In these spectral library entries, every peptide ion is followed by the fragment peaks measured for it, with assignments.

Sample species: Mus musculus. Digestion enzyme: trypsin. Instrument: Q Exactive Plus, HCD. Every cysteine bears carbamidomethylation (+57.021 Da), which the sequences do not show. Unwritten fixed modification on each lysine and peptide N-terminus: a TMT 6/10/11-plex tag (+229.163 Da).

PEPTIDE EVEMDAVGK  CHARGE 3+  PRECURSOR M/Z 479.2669
101.071, 3
102.055, 6 Imm-E
104.053, 13 Imm-M
104.107, 18
110.072, 10
120.081, 4
136.076, 4
143.118, 6 internal-AV-CO
157.097, 1 internal-VG
159.077, 2
159.285, 1
167.082, 1
171.114, 1 internal-AV
175.119, 3
176.159, 3
183.113, 1
184.073, 10
188.160, 1
230.170, 26 cleaved tag
247.075, 7 internal-MD
248.181, 3
266.688, 1 y3^2
294.219, 1
317.202, 2
331.217, 2 a1
359.211, 7 b1
376.275, 21 y1
408.773, 1
415.288, 1 y2-H2O
430.284, 4 a2
432.294, 6
433.297, 100 y2
437.241, 4
457.282, 2
458.282, 15 b2
459.279, 1
460.289, 1
461.281, 1
462.236, 3
469.765, 1
473.330, 4
477.325, 4
483.810, 2
504.335, 1
516.276, 1
520.313, 1
532.366, 16 y3
548.848, 1
559.325, 2 a3
562.347, 2
576.388, 1
586.323, 1
587.324, 35 b3
603.404, 4 y4
628.392, 1
718.356, 8
720.374, 1
735.392, 1
761.411, 1
815.378, 1 b5-H2O
832.392, 3
833.391, 52 b5
876.430, 2 a6
904.427, 18 b6
Match confidence: 99%

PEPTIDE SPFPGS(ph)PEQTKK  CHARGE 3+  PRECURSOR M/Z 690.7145
110.072, 3
157.133, 2
159.133, 2
173.149, 2
175.156, 2
176.160, 6
217.133, 3 internal-PF-CO
224.104, 2
230.170, 26 cleaved tag
245.128, 2 internal-PF
248.180, 2
287.191, 2
289.208, 6 a1
317.202, 20 b1
369.224, 2
376.276, 8 y1
398.255, 2
417.793, 2 y3^2
447.313, 2
473.321, 2
481.824, 6 y4^2
489.359, 3
533.330, 3 a3
561.323, 13 b3
585.866, 2 y6-H2O^2
594.372, 5
594.872, 48 y6^2
629.381, 5 y7-H3PO4^2
640.380, 4
641.847, 2
642.350, 9
647.695, 2
648.044, 2
651.699, 4
652.051, 10
657.372, 5
657.713, 20
658.053, 100 precursor-H3PO4^3
663.373, 2
663.722, 5
664.057, 36
684.369, 2
684.706, 4 precursor-H2O^3
706.419, 15 y9-H3PO4^2
715.416, 4
715.927, 2
755.401, 2 y9^2
780.455, 2
784.418, 22 b6-H3PO4
802.424, 3
828.476, 9 y11-H3PO4^2
834.582, 2 y3
837.481, 3
871.994, 3
878.474, 2
898.997, 2
899.502, 3
907.511, 8
908.015, 13
916.505, 2
917.024, 3
956.993, 2
1031.608, 3
1034.606, 2
Match confidence: 99%

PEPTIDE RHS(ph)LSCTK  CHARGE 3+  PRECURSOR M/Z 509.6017
110.072, 9 Imm-H
133.043, 2 Imm-C(cam)
175.119, 2
230.170, 10 cleaved tag
248.171, 2
262.169, 3 b2^2
288.167, 3
296.680, 15 b3-H3PO4^2
330.710, 4
339.224, 4
344.249, 4
353.221, 5 b4-H3PO4^2
376.276, 7 y1
382.739, 2
386.270, 4 b1
387.732, 2
388.229, 3
396.738, 2 b5-H3PO4^2
427.285, 2
440.603, 2
446.606, 2
460.281, 1
461.267, 7
463.256, 2
465.264, 3
466.939, 2
470.269, 5
470.940, 15
476.607, 10
476.943, 100 precursor-H3PO4^3
482.613, 3
482.946, 31
485.795, 12
486.043, 6
490.297, 5
503.599, 3 precursor-H2O^3
505.297, 5
522.277, 2 y7-H3PO4^2
536.281, 2
574.321, 2
575.326, 2
594.679, 2
595.016, 3
627.337, 2
627.838, 3
635.848, 6
636.348, 9
637.352, 11 y3
644.852, 2
646.860, 2
724.387, 7 y4
837.468, 4 y5
906.488, 3 y6-H3PO4
Match confidence: 99%

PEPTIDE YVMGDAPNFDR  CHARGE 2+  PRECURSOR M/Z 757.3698
101.071, 4
102.055, 6
110.072, 20
112.087, 6 Imm-R-NH3
115.087, 3
116.071, 7
120.081, 18 Imm-F
136.076, 10 Imm-Y
158.093, 7 y1-NH3
159.092, 3
167.081, 5
169.097, 3 internal-AP
169.134, 3
175.119, 81 y1
176.160, 9
188.160, 8
199.108, 3
212.103, 13 internal-PN
230.170, 79 cleaved tag
248.181, 4
273.120, 4 y2-NH3
290.146, 3 y2
343.253, 4
365.239, 16 a1
376.276, 15
393.233, 48 b1
420.189, 5 y3-NH3
464.307, 10 a2
473.328, 3
474.199, 6 internal-PNFD
489.360, 4
492.303, 25 b2
534.227, 5 y4-NH3
603.282, 4
614.259, 3
623.347, 15 b3
623.697, 6
631.283, 7 y5-NH3
638.396, 3
648.311, 11 y5
680.359, 5 b4
701.344, 3 y6-H2O
702.316, 6 y6-NH3
719.347, 100 y6
723.404, 3
724.057, 3
724.396, 3
748.363, 6 precursor-H2O^2
750.356, 5
794.388, 4
795.390, 75 b5
817.346, 3 y7-NH3
838.431, 3 a6
866.427, 30 b6
891.393, 9 y8
1022.439, 16 y9
1059.549, 4
1077.521, 8 b8
1121.506, 17 y10
1284.567, 8
1338.582, 5
1339.606, 13 b10
1355.606, 21
1356.605, 47
Match confidence: 99%

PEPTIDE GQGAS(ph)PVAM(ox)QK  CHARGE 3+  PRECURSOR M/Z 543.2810
110.072, 4
120.081, 9
138.055, 20
155.081, 5
169.133, 9
175.119, 6
202.053, 9
210.123, 4
219.080, 9
230.170, 22 cleaved tag
255.145, 5
272.172, 16
294.189, 5 y3-CH4SO^2
306.668, 5
308.670, 6
314.186, 12
321.195, 5
326.188, 9 y3^2
328.728, 5
329.708, 14 y4-CH4SO^2
332.684, 5
337.205, 5
340.694, 6
341.198, 100
346.537, 7
355.195, 62
361.706, 5 y4^2
362.747, 3
376.275, 37 y1
390.732, 36
404.729, 12
415.248, 6 b2
427.773, 12
438.777, 5
440.248, 8
470.777, 14
471.276, 16
472.272, 12 b3
486.323, 4 y2-H2O
487.307, 22 y2-NH3
489.289, 4
493.282, 12
504.335, 46 y2
509.640, 4
510.974, 4
511.309, 41
515.254, 4
515.315, 3
517.313, 7
560.348, 3
587.372, 17 y3-CH4SO
612.330, 32 b5-H3PO4
651.370, 14 y3
658.408, 27 y4-CH4SO
678.378, 5
687.388, 3
687.895, 4
709.383, 10 b6-H3PO4
722.409, 18 y4
780.456, 11
808.452, 16 b7-H3PO4
878.433, 4
879.494, 7 b8-H3PO4
880.486, 3
Match confidence: 99%